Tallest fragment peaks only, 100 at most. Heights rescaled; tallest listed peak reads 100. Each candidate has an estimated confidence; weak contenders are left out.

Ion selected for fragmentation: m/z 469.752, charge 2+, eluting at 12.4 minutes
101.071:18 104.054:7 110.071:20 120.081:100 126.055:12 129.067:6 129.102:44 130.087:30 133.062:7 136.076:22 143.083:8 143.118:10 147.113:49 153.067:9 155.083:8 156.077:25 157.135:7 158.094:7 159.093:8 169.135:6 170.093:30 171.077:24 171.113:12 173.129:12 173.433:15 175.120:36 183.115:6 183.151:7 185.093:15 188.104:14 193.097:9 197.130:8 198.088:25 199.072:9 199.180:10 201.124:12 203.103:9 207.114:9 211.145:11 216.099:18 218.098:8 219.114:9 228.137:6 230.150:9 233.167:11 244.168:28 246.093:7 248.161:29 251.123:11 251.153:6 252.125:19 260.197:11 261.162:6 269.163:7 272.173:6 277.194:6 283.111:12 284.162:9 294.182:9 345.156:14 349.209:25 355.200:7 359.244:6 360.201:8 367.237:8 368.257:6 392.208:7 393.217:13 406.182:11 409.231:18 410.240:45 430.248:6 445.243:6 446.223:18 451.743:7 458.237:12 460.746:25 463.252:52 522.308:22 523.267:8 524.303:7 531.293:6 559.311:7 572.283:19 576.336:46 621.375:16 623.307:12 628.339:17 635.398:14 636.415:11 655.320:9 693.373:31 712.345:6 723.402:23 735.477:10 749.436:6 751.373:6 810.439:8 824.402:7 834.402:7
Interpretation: QSFLNTTK
Confidence: 0.99
Mods: none; Elemental formula: C41H67N11O14; Matched intensity: 40%; Organism: Arabidopsis thaliana; Neutral mass: 937.489 Da; Stretches of unproven order: none
Fragment assignments:
101.07,a(1)
120.08,imm(F)
129.10,y(1)-H2O
130.09,y(1)-NH3
147.11,y(1)
188.10,a(2)
198.09,b(2)-H2O
199.07,b(2)-NH3
216.10,b(2)
230.15,y(2)-H2O
248.16,y(2)
345.16,b(3)-H2O
349.21,y(3)
445.24,y(4)-H2O
446.22,y(4)-NH3
458.24,b(4)-H2O
460.75,precursor-H2O²⁺
463.25,y(4)
559.31,y(5)-NH3
572.28,b(5)-H2O
576.34,y(5)
723.40,y(6)
810.44,y(7)

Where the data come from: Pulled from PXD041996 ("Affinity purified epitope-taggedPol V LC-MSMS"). Sample source (organism): Arabidopsis thaliana. Sample details: strain: T87 cell line; material: cultured cells; genotype: stably expressing 3xFLAG-10xHis-NRPE1 and GFP; extract: anti-FLAG affinity purified Pol V complex; medium: JPL3 medium. The digestion used trypsin. Instrument: Q Exactive (fragmentation by HCD).